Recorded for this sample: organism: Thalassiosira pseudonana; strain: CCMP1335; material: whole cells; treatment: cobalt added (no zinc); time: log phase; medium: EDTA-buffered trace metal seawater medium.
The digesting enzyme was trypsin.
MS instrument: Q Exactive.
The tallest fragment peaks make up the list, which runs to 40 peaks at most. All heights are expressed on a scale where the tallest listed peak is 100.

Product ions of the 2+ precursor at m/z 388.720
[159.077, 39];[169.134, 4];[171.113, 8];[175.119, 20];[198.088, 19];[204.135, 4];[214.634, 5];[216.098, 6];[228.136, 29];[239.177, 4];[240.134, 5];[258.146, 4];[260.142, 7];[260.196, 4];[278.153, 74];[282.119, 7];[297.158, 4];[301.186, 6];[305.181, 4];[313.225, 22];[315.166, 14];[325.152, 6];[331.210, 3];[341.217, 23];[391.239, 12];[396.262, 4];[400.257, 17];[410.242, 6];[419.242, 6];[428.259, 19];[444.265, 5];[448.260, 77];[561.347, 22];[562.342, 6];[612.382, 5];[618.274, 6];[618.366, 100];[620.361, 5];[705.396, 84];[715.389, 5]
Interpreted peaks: 278.153 y2 +MK | 391.239 y3 +L | 448.260 y4 +G | 561.347 y5 +L | 618.366 y6 +G | 705.396 y7 +S | 159.077 b2 +AS | 216.098 b3 +G | 260.142 y2-18 | 198.088 b3-18 | 171.113 GL internal | 228.136 GLG internal | 240.134 SGL-18 internal | 258.146 SGL internal | 315.166 SGLG internal | 341.217 GLGL internal
Best match: ASGLGLMK
Certainty: almost certain, 99%
PTMs: none | Formula: C33H61N9O10S | Explained intensity: 75% | Cleavages seen: 6 of 7 | Neutral mass: 775.425 Da | Stretches of unproven order: M7-K8